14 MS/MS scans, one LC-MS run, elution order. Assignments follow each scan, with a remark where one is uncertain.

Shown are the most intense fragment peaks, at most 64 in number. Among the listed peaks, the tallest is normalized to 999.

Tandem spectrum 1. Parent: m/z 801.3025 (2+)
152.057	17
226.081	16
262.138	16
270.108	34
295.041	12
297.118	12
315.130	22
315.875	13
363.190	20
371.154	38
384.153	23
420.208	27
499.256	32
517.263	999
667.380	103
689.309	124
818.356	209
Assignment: SSS(ph)AENQEGDPGTDK
Certainty: 40%
Alternative assignments: SS(ph)SAENQEGDPGTDK, probability 35%; S(ph)SSAENQEGDPGTDK, probability 25%
Peak annotations, taking the likeliest candidate: y2 262.138; int(GDP) 270.108; b4-H3PO4 315.130; y3 363.190; int(DPGT) 371.154; y4 420.208; y5-H2O 499.256; y5 517.263; y7 689.309; y8 818.356

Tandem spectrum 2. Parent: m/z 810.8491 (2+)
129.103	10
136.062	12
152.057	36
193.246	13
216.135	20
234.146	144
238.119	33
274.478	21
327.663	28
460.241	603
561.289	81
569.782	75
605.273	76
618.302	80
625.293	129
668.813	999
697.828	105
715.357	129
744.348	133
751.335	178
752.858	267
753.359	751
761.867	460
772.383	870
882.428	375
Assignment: VSSET(ph)HQGPGTPESK
Certainty: 75%
Alternative assignments: VSS(ph)ETHQGPGTPESK, probability 20%
Peak annotations, taking the likeliest candidate: y1-H2O 129.103; y2-H2O 216.135; y2 234.146; y4 460.241; y5 561.289; y6 618.302; y12-H3PO4++ 625.293; y13-H3PO4++ 668.813; y7 715.357; b7-H3PO4 751.335; p-H3PO4++ 761.867; y8 772.383; y9-H2O 882.428

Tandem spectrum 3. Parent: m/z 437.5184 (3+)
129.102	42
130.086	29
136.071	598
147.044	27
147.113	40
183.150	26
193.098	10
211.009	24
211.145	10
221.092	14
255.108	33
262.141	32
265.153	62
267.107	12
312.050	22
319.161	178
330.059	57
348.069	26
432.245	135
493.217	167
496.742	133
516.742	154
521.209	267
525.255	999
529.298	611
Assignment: YGS(ph)QEHPIGDK
Certainty: 99%
Alternative assignments: none found
Peak annotations: y1-H2O 129.102; y1-NH3 130.086; y1 147.113; int(PI-CO) 183.150; a2 193.098; int(PI) 211.145; b2 221.092; y2 262.141; y5++ 265.153; int(EH) 267.107; y3 319.161; y4 432.245; y9-H3PO4++ 496.742; y10-H3PO4++ 525.255; y5 529.298

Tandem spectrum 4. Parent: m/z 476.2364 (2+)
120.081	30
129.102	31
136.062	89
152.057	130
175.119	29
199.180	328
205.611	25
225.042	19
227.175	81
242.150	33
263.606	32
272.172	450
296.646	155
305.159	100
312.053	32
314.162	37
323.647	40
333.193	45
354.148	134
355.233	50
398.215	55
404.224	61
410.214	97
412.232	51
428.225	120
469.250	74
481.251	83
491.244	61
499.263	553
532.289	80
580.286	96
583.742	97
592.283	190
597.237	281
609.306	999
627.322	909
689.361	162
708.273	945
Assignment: LLQASS(ph)PR
Certainty: 90%
Alternative assignments: LLQAS(ph)SPR, probability 10%
Peak annotations, taking the likeliest candidate: y1 175.119; a2 199.180; b2 227.175; int(LQ) 242.150; y4++ 263.606; y2 272.172; y6-H3PO4++ 314.162; y6-H2O++ 354.148; b3 355.233; y4-H3PO4 428.225; y5-H3PO4 499.263; y5 597.237; y6-H3PO4 627.322; y6-NH3 708.273

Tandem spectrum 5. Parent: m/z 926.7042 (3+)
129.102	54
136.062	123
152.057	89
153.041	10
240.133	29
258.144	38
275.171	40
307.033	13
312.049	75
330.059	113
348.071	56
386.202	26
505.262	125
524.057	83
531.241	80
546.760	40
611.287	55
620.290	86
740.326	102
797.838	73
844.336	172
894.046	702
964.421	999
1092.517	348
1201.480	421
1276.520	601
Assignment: KASEDES(ph)DLEDEEEKSQEDTEQK
Certainty: 90%
Alternative assignments: KAS(ph)EDESDLEDEEEKSQEDTEQK, probability 5%
Peak annotations, taking the likeliest candidate: y1-H2O 129.102; y2-NH3 258.144; y2 275.171; y3-H2O 386.202; y4 505.262; b5 531.241; y9++ 546.760; y10++ 611.287; y5 620.290; y12++ 740.326; y13++ 797.838; b8-H3PO4 844.336; p-H3PO4+++ 894.046; y8 964.421; y9 1092.517; b11-H3PO4 1201.480; y22-H3PO4++ 1276.520

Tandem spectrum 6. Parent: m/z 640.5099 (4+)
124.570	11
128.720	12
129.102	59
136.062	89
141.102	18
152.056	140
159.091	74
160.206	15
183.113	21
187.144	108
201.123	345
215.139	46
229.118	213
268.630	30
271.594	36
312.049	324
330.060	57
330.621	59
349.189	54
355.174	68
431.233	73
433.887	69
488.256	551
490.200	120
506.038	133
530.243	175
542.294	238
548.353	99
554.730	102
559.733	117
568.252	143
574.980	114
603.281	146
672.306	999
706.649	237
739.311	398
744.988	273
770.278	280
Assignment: VEPAWHDQDETSS(ph)VKS(ph)DGAGGAR
Certainty: 25%
Alternative assignments: VEPAWHDQDETS(ph)SVKS(ph)DGAGGAR, probability 20%; VEPAWHDQDET(ph)SSVKS(ph)DGAGGAR, probability 10%; anything else, probability 45%
Peak annotations, taking the likeliest candidate: imm. W 159.091; a2 201.123; b2 229.118; int(PAW) 355.174; y5 431.233; y6 488.256; y7 603.281; y8-H3PO4 672.306; y8 770.278

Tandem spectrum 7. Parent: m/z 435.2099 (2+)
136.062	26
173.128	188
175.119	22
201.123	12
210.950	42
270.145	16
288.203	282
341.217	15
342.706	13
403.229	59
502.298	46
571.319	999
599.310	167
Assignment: SIS(ph)VDIR
Certainty: 99%
Alternative assignments: none found
Peak annotations: a2 173.128; y1 175.119; b2 201.123; b3-H3PO4 270.145; y2 288.203; y6-H3PO4++ 342.706; y3 403.229; y4 502.298; y5-H3PO4 571.319

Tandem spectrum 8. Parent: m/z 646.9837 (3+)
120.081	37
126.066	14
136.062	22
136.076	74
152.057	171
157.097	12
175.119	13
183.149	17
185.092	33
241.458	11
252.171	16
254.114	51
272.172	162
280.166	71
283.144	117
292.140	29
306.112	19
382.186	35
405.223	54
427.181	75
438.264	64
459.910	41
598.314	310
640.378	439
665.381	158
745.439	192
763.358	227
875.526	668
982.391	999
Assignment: SPS(ph)PLPGHIPIPARS(ph)PR
Certainty: 85%
Alternative assignments: S(ph)PSPLPGHIPIPARS(ph)PR, probability 10%
Peak annotations, taking the likeliest candidate: a2 157.097; y1 175.119; b2 185.092; b3-H3PO4 254.114; y2 272.172; int(PGH) 292.140; y6++ 382.186; int(LPGH) 405.223; b8++ 427.181; y8-H3PO4++ 438.264; y12-H3PO4++ 640.378; y6-H3PO4 665.381; y14-H3PO4++ 745.439; y6 763.358; y8-H3PO4 875.526

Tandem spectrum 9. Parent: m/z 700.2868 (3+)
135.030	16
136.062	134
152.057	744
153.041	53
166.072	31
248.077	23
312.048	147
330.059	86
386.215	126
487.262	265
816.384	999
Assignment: S(ph)RTSS(ph)FTDQLDDVTPNR
Certainty: 10%
Alternative assignments: S(ph)RTS(ph)SFTDQLDDVTPNR, probability 10%; SRTS(ph)S(ph)FTDQLDDVTPNR, probability 10%; S(ph)RTSSFT(ph)DQLDDVTPNR, probability 5%; anything else, probability 65%
Peak annotations, taking the likeliest candidate: y3 386.215; y4 487.262; y7 816.384

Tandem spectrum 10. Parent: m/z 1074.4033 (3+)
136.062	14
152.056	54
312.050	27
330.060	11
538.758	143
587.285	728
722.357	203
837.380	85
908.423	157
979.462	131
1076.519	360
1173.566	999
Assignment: NYAGEEEEEGS(ph)GSS(ph)EGFEPPAADGQFSGAR
Certainty: 10%
Alternative assignments: NYAGEEEEEGSGS(ph)S(ph)EGFEPPAADGQFSGAR, probability 10%; NYAGEEEEEGS(ph)GS(ph)SEGFEPPAADGQFSGAR, probability 10%; NY(ph)AGEEEEEGSGSS(ph)EGFEPPAADGQFSGAR, probability 5%; anything else, probability 65%
Peak annotations, taking the likeliest candidate: y11++ 538.758; y12++ 587.285; y7 722.357; y8 837.380; y9 908.423; y10 979.462; y11 1076.519; y12 1173.566

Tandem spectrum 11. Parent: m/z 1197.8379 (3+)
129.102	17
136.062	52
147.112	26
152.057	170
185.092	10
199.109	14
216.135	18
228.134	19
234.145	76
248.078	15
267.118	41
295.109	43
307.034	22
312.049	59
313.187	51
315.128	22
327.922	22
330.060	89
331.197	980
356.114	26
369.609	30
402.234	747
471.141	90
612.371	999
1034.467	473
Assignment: YMAENPTAGVVQEEEEDNLEYDS(ph)DGNPIAPSK
Certainty: 50%
Alternative assignments: YMAENPTAGVVQEEEEDNLEY(ph)DSDGNPIAPSK, probability 5%; anything else, probability 45%
Peak annotations, taking the likeliest candidate: y1-H2O 129.102; y1 147.112; int(PS) 185.092; int(PT) 199.109; y2-H2O 216.135; int(VQ) 228.134; y2 234.145; a2 267.118; b2 295.109; y3-H2O 313.187; int(AEN) 315.128; y3 331.197; y4 402.234; y6 612.371; b10 1034.467

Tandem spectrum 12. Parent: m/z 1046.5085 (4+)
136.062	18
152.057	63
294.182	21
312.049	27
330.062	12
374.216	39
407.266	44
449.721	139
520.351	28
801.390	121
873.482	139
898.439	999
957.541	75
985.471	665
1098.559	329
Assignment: EASS(ph)PPTHIQLQEEMEPVEGPAPPVLIQLSPPNTDAGAR
Certainty: 45%
Alternative assignments: EAS(ph)SPPTHIQLQEEMEPVEGPAPPVLIQLSPPNTDAGAR, probability 10%; EASSPPT(ph)HIQLQEEMEPVEGPAPPVLIQLSPPNTDAGAR, probability 5%; anything else, probability 40%
Peak annotations, taking the likeliest candidate: int(PPV) 294.182; y4 374.216; int(PPVL) 407.266; y9++ 449.721; int(PPVLI) 520.351; y8 801.390; y17++ 873.482; y9 898.439; y10 985.471; y11 1098.559

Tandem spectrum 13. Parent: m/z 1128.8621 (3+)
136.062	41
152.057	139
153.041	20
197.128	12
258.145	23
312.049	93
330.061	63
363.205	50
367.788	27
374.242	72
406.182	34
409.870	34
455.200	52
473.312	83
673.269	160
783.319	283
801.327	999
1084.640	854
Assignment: SPPMEMQPPVS(ph)PQQSEC(cam)NPVGALQELVVQK
Certainty: 50%
Alternative assignments: SPPMEMQPPVSPQQS(ph)EC(cam)NPVGALQELVVQK, probability 10%; anything else, probability 40%
Peak annotations, taking the likeliest candidate: int(PV) 197.128; y2-NH3 258.145; y3 374.242; int(PPME) 455.200; y4 473.312; b6 673.269; b7-H2O 783.319; b7 801.327; y10 1084.640

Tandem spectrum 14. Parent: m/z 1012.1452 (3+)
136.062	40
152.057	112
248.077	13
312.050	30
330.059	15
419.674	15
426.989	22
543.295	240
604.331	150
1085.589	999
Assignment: TS(ph)LLFEDDAESGSSLFGLPPTSVPSATTK
Certainty: 15%
Alternative assignments: TSLLFEDDAESGSS(ph)LFGLPPTSVPSATTK, probability 15%; TSLLFEDDAESGS(ph)SLFGLPPTSVPSATTK, probability 10%; TSLLFEDDAES(ph)GSSLFGLPPTSVPSATTK, probability 10%; anything else, probability 50%
Peak annotations, taking the likeliest candidate: y11++ 543.295; y6 604.331; y11 1085.589

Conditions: This sample is of Mus musculus origin. Lysis in 8 M urea, dilution to 2 M with HEPES, trypsin digestion, Oasis-HLB desalting, TiO2 phosphopeptide enrichment; LC-MS/MS on Q Exactive Plus. Sample details: extract: TiO2 phosphopeptide enrichment. Digest: trypsin. Tandem mass spectra were obtained on Q Exactive Plus.